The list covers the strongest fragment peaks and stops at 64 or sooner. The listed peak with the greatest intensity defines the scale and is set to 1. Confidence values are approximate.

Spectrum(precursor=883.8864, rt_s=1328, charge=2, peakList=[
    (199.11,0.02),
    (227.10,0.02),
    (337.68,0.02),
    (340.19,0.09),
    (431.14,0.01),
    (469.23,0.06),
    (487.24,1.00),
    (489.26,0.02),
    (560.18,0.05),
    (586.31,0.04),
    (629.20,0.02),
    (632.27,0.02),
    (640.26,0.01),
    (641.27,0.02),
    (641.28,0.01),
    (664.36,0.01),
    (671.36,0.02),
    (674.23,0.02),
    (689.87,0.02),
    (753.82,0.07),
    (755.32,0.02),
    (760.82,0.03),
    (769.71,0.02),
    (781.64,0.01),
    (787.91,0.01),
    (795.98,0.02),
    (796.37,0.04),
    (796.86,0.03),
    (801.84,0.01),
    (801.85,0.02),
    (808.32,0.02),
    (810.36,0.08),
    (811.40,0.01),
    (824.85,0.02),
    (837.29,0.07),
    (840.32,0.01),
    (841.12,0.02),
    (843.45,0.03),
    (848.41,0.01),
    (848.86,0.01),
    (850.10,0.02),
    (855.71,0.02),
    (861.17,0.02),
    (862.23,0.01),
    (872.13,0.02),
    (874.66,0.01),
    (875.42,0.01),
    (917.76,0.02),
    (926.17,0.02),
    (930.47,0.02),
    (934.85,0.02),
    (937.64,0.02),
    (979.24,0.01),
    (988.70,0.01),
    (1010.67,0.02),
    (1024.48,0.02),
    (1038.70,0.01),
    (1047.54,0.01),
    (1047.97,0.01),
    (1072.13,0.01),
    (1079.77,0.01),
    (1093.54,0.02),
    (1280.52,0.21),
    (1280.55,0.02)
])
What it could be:
#1 DEEGENYSKEVPEIE [99%]
PTMs: none; Theoretical neutral mass: 1765.7530 Da; Precursor mass error: +3.0 ppm; Share of listed intensity explained: 68%; Cleavages seen: 9 of 14; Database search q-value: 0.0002; Species: Mus musculus; Measured neutral mass: 1765.758 Da
Interpreted peaks:
- 487.24: y4
- 586.31: y5
- 843.45: y7
- 930.47: y8
- 1093.54: y9
- 431.14: b4
- 560.18: b5
- 674.23: b6
- 837.29: b7
- 1280.52: b11
- 753.82: b13^2
- 810.36: b14^2
- 469.23: y4-H2O
- 801.84: b14-NH3^2
- 340.19: PEI internal

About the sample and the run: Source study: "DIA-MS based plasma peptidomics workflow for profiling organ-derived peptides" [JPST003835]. In terms of species, the sample is from Mus musculus. Sample conditions: material: cerebellum; extract: endogenous peptide extract. There was no protease digestion in this experiment. Spectra were acquired on timsTOF HT.